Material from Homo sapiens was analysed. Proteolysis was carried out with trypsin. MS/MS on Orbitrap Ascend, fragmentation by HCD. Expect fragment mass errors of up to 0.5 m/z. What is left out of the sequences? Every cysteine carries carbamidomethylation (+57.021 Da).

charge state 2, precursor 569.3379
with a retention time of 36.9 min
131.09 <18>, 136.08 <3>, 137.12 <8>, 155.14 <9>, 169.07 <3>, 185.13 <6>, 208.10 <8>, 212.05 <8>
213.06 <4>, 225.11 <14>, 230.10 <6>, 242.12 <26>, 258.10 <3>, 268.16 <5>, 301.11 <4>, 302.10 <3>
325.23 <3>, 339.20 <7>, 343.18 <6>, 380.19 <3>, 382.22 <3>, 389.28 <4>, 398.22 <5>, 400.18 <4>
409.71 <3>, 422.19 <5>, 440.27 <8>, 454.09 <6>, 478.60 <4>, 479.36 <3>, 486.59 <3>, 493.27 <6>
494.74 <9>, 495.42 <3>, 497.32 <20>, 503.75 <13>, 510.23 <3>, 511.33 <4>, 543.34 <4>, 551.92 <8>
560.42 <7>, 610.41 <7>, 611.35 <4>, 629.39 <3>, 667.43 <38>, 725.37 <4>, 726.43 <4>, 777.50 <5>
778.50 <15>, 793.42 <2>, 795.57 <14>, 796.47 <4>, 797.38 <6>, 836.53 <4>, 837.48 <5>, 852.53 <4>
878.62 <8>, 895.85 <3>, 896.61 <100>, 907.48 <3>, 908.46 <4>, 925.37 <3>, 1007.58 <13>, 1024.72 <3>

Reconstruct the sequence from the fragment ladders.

The precursor has m/z 569.3379 and charge 2+, which gives a neutral mass of 1136.661 Da.

From the C-terminus, the y series, with water plus one proton (19.018) as its origin:
y? 155.14: +136.12 = a stretch that the mass alone does not identify
y? 268.16: +113.02 = L/I
y? 339.20: +71.04 = A
y? 440.27: +101.07 = T
y? 497.32: +57.05 = G
y? 610.41: +113.09 = L/I
y? 667.43: +57.02 = G
y? 795.57: +128.14 = K/Q
y? 896.61: +101.04 = T
y? 1024.72: +128.11 = K/Q
Remainder from the last y ion to MH+: 112.95 = L/I

We read the b series from the N-terminus, starting from a proton (1.007):
b2 242.12: +241.11 = possibly K/Q + L/I
b3 343.18: +101.06 = T

These steps get as far as L(K/Q)T(K/Q)GLGTAL[gap 136.12], leaving the gaps open. I and L are not distinguished.

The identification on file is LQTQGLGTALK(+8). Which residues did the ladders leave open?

The gap of 136.12 is K(+8), calculated 136.109.
The whole peptide comes to 1136.664 Da, against 1136.661 measured.

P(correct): 0.99
Peak labels:
* 896.61 = y9
* 667.43 = y7
* 242.12 = b2
* 497.32 = y5
* 778.50 = y8-NH3
* 795.57 = y8
* 225.11 = b2-NH3
* 503.75 = y10-H2O²⁺
* 1007.58 = y10-NH3
* 155.14 = y1
* 440.27 = y4
* 878.62 = y9-H2O
* 137.12 = y1-H2O
* 610.41 = y6
* 339.20 = y3
* 343.18 = b3
* 398.22 = y8²⁺
* 268.16 = y2
* 777.50 = y8-H2O
* 511.33 = b5-NH3
* 796.47 = y8 isotope
* 852.53 = b9-H2O
* 1024.72 = y10
* 325.23 = b3-H2O
* 510.23 = b5-H2O